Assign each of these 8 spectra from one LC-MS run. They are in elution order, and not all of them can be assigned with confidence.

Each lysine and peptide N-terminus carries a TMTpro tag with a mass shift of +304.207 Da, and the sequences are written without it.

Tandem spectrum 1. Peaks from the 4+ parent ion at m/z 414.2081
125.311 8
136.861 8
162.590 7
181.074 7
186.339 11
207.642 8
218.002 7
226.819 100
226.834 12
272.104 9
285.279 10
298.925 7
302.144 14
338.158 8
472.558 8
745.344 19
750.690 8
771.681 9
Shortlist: no reliable match
Measured neutral mass: 1652.803 Da

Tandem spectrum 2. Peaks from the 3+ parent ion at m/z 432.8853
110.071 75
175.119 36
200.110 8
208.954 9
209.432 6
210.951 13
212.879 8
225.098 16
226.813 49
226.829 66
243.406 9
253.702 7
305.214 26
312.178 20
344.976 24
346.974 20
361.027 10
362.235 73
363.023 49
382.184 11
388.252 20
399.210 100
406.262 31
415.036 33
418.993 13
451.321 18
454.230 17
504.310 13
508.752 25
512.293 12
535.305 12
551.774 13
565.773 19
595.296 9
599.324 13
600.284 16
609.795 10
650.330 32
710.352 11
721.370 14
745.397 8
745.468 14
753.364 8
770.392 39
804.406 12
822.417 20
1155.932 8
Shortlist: no peptide assigned
Measured neutral mass: 1295.634 Da

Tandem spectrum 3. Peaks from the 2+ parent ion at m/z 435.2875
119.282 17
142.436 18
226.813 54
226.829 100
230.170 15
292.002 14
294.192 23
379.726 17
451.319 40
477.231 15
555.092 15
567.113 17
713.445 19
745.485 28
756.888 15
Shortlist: no reliable match
Measured neutral mass: 868.560 Da

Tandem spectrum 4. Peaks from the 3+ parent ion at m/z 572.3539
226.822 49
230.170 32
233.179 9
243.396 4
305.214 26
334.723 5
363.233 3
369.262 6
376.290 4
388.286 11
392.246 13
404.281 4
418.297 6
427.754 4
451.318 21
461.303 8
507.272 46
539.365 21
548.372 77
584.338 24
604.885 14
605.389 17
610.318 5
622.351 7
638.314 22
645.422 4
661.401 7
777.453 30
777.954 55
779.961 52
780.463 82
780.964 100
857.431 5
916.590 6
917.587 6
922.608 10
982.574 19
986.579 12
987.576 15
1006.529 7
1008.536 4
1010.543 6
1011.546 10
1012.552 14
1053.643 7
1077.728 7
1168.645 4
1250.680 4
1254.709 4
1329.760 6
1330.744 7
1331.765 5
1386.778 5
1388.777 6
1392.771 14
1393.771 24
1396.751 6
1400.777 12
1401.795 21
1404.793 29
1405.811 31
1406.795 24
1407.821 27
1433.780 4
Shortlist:
1) SDMPKPK [0.50]
Measured neutral mass: 1714.040 Da
Peak annotations: 305.21 = cleaved tag; 392.25 = b1; 451.32 = y1; 507.27 = b2; 539.37 = y4++; 548.37 = y2; 584.34 = b5++; 604.89 = y5++; 605.39 = y5++ isotope; 610.32 = a3; 638.31 = b3; 661.40 = internal MPK; 1077.73 = y4

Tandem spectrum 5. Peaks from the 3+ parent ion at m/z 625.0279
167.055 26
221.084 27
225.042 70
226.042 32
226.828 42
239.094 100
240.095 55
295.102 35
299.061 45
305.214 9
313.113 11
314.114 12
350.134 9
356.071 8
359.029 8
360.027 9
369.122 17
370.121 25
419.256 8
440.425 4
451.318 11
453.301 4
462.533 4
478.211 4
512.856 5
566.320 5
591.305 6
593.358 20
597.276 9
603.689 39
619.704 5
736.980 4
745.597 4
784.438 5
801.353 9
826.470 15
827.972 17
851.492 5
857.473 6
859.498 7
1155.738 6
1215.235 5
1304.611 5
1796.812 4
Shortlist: no confident match
Measured neutral mass: 1872.062 Da

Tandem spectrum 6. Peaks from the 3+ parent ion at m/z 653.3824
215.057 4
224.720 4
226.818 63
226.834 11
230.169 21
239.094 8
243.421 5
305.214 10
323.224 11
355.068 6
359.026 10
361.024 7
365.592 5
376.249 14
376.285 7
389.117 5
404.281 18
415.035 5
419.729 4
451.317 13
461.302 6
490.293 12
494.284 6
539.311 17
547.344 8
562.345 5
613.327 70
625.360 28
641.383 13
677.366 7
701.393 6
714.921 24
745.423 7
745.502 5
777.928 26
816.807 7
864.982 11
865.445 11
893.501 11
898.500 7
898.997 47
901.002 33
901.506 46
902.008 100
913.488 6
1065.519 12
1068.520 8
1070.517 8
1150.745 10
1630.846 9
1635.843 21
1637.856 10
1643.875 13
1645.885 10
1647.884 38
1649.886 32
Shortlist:
1) VGKAESTFIQNR [0.75]
Measured neutral mass: 1957.125 Da
Peak annotations: 305.21 = cleaved tag; 376.29 = a1; 404.28 = b1; 461.30 = b2; 547.34 = b5++; 641.38 = b7++; 677.37 = y5; 714.92 = b8++; 777.93 = y11++; 865.45 = y7; 1065.52 = y9

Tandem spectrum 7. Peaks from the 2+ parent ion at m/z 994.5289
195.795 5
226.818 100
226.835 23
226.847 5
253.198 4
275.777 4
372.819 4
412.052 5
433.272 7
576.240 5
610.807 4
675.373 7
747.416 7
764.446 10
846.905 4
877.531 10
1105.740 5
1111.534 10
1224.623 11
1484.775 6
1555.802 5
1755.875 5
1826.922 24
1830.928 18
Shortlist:
1) GAAGNYSGEIPFFVVR [0.85]
Molecular formula: C86[13C]7H139N21[15N]2O25
Share of listed intensity explained: 25%
Backbone bonds with an ion: 5 of 15
Measured neutral mass: 1987.043 Da
Peak annotations: 433.27 = b2; 675.37 = b5; 747.42 = y6-NH3; 764.45 = y6; 877.53 = y7; 1111.53 = b9; 1224.62 = b10; 1484.78 = y13; 1555.80 = y14

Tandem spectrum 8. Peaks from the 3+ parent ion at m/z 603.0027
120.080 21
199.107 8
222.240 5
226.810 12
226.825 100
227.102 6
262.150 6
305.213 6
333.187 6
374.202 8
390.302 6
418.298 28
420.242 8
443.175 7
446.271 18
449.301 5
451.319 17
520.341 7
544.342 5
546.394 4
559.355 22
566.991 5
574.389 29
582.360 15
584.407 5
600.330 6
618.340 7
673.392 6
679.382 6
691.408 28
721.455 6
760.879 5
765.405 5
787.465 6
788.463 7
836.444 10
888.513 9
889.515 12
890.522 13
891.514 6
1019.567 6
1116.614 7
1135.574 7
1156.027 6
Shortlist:
1) DPTFAFELMK [0.95]
Molecular formula: C72[13C]14H133N13[15N]4O22S
Share of listed intensity explained: 18%
Backbone bonds with an ion: 6 of 9
Measured neutral mass: 1805.986 Da
Peak annotations: 120.08 = imm(F); 305.21 = cleaved tag; 420.24 = b1; 451.32 = y1; 582.36 = y2; 600.33 = b3-H2O; 618.34 = b3; 765.41 = b4; 836.44 = b5

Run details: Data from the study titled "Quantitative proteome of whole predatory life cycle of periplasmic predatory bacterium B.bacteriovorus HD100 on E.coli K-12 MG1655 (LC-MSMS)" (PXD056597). The sample was sourced from Bdellovibrio bacteriovorus HD100. The sample: strain: HD100 and K-12 MG1655; material: cell pellet; genotype: wild type; medium: Ca/HEPES buffer. Peptides were produced with trypsin as the protease. Acquisition was done on Orbitrap Fusion Lumos.